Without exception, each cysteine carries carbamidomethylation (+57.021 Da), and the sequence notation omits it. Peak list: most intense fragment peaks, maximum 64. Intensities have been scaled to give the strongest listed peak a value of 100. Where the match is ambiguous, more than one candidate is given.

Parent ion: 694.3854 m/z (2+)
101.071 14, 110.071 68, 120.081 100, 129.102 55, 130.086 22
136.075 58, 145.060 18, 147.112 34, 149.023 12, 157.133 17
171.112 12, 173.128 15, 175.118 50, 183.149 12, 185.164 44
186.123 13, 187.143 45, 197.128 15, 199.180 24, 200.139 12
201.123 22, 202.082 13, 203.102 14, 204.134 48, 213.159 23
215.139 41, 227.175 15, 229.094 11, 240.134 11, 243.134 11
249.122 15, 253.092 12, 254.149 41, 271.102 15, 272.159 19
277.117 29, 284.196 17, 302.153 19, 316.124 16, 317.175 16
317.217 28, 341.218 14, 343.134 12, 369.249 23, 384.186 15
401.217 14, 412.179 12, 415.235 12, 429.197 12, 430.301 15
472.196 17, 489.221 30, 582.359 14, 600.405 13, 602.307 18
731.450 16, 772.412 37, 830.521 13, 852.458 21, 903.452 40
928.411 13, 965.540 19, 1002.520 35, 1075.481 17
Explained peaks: y1 at 147.112 | y2 at 204.134 | y3 at 317.217 | y4 at 430.301 | y6 at 600.405 | y7 at 731.450 | y8 at 830.521 | b2 at 145.060 | b3 at 202.082 | b4 at 316.124 | y1-H2O at 129.102 | y1-NH3 at 130.086 | y2-H2O at 186.123 | b5-NH3 at 412.179
Call: SGGNLEVMGLLIGK
Confidence in the match: confident
Mods: none | Elemental formula: C60H106N16O19S | Theoretical neutral mass: 1386.7541 Da | Mass error: +1.6 ppm | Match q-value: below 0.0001 | Taxon: Schistosoma mansoni | Precursor neutral mass: 1386.756 Da | Residues the ladder does not order: S1-G2, L5-E6, G9-L10

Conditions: Sample origin: Schistosoma mansoni. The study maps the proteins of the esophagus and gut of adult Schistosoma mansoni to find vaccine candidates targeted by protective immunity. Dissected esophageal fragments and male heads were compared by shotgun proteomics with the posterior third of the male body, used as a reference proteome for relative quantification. Experimental condition: material: male head; time: adult, 45 days after mouse infection; sex: male. The digest was prepared with trypsin.